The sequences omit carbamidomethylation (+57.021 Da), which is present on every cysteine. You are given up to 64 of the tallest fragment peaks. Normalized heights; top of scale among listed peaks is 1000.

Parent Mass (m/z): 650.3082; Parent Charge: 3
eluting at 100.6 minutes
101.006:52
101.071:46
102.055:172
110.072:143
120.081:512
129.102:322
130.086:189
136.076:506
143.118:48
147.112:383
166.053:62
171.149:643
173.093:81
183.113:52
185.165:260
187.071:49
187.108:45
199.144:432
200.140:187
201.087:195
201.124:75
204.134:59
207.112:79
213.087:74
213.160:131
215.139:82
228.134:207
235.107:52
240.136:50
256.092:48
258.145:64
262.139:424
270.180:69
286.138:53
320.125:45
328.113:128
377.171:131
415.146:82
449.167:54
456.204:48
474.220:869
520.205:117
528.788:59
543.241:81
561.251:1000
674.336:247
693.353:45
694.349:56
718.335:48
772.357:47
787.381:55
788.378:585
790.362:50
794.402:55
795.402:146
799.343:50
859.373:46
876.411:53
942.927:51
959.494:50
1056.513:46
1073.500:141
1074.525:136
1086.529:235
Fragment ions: 147.112 is y1, 262.139 is y2, 377.171 is y3, 474.220 is y4, 561.251 is y5, 674.336 is y6, 788.378 is y7, 1073.500 is y10, 199.144 is b2, 270.180 is b3, 718.335 is b7, 876.411 is b9, 129.102 is y1-H2O, 130.086 is y1-NH3, 456.204 is y4-H2O, 543.241 is y5-H2O, 171.149 is a2, 173.093 is internal-AE-CO, 183.113 is internal-IS-H2O, 187.071 is internal-EG, 200.140 is internal-IN-CO, 201.087 is internal-AE, 201.124 is internal-IS, 213.087 is internal-PD, 228.134 is internal-IN, 286.138 is internal-N[+0.9840]GI, 320.125 is internal-GFD, 328.113 is internal-PDD, 415.146 is internal-SPDD, 449.167 is internal-EGFD, 102.055 is E immonium, 120.081 is F immonium
Likeliest peptide: VVAEGFDSAN[+0.9840]GINISPDDK, 99%
Elemental formula: C83H129N21O33
Calculated mass: 1947.9062 Da
Mass error: -1.7 ppm
Matched intensity: 72%
Bond coverage: 11 of 18
Observed mass: 1947.903 Da

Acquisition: Sample from Homo sapiens. Conditions of this sample: method: Q Exactive, LC-MS/MS. For digestion, trypsin was used. Precursor fragmentation: HCD.